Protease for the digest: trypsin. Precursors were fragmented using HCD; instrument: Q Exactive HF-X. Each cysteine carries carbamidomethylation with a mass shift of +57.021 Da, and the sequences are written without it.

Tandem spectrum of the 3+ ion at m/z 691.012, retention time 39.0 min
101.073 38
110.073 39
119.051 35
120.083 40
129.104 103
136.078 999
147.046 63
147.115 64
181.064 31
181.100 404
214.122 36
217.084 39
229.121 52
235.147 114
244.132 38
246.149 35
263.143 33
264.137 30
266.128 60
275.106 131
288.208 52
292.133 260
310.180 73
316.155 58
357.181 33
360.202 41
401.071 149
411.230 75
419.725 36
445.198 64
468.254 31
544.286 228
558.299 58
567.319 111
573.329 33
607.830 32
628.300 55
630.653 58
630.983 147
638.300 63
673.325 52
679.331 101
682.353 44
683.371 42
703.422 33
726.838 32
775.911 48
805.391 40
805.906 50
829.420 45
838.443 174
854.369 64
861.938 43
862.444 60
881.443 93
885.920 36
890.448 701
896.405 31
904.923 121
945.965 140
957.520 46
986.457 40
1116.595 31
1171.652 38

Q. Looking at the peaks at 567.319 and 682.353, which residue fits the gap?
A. The gap comes to 115.034. The residue that fits is aspartate (D), residue mass 115.027.

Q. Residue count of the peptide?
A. Peptide length = 19 residues.

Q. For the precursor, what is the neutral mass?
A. With 1.00728 as the proton mass, (m/z − 1.00728) × 3 = 2070.014 Da.

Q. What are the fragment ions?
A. Q immonium (101.073) | H immonium (110.073) | F immonium (120.083) | y1-H2O (129.104) | Y immonium (136.078) | y1 (147.115) | a2 (264.137) | internal AGH (266.128) | b2-NH3 (275.106) | b2 (292.133) | y2 (310.180) | y3 (411.230) | y5 (567.319) | y6 (682.353) | y12^2 (683.371) | y14^2 (775.911) | y7 (829.420) | y16^2 (861.938) | y16^2 isotope (862.444) | y17-H2O^2 (881.443) | y17^2 (890.448) | y18-NH3^2 (945.965) | y8 (957.520) | y10 (1171.652)

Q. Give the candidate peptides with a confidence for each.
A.
1. YQGGDNAGHTIKFDGVTYK, 0.99